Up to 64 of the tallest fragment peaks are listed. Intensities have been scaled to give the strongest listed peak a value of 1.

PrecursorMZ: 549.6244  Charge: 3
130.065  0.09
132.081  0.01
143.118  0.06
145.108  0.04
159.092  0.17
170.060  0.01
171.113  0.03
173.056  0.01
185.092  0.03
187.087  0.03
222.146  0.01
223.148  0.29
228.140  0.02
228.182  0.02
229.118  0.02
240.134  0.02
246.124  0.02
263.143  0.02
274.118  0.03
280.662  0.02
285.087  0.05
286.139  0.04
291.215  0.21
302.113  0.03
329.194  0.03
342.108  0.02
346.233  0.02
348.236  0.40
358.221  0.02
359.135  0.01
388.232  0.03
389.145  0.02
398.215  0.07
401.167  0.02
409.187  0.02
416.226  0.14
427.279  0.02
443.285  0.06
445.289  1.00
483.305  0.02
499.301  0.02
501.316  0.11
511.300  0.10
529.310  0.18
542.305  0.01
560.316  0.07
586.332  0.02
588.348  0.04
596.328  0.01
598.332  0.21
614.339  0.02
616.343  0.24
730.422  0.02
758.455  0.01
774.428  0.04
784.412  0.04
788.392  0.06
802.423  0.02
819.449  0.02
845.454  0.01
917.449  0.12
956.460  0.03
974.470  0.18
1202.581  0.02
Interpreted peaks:
mz,ion
291.215,y1+
348.236,y2+
445.289,y3+
223.148,y3++
560.316,y4+
280.662,y4++
730.422,y6+
845.454,y7+
329.194,b2+
416.226,b3+
529.310,b4+
616.343,b5+
802.423,b6+
917.449,b7+
974.470,b8+
1202.581,b10+
427.279,y3-H2O+
542.305,y4-H2O+
398.215,b3-H2O+
511.300,b4-H2O+
598.332,b5-H2O+
784.412,b6-H2O+
956.460,b8-H2O+
388.232,a3+
501.316,a4+
588.348,a5+
774.428,a6+
143.118,int GL-CO
171.113,int GL
173.056,int DG
229.118,int LD
246.124,int SW-CO
274.118,int SW
286.139,int DGL
302.113,int WD
359.135,int WDG
389.145,int SWD
401.167,int DGLD
159.092,imm W
145.108,intact tag
Possible identities:
1. [iTRAQ4plex]-PSSISWDGLDPGK[iTRAQ4plex] - 99%
Mods: an iTRAQ 4-plex tag on the N-terminus and an iTRAQ 4-plex tag on K13 | Explained intensity: 87% | Bond coverage: 11 of 12 | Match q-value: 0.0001 | Protein: Phosphatidylethanolamine-binding protein 1 (Pebp1, P70296) | Protein's organism: Mus musculus | Precursor neutral mass: 1645.851 Da | Residues whose order the peaks leave open: P1-S2

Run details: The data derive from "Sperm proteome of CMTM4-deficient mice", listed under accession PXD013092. The sample analysed here came from Mus musculus. The sample: material: sperm; itraq mix: Cmtm4 knockout and wild type. Digest: trypsin. Spectra were acquired on Q Exactive.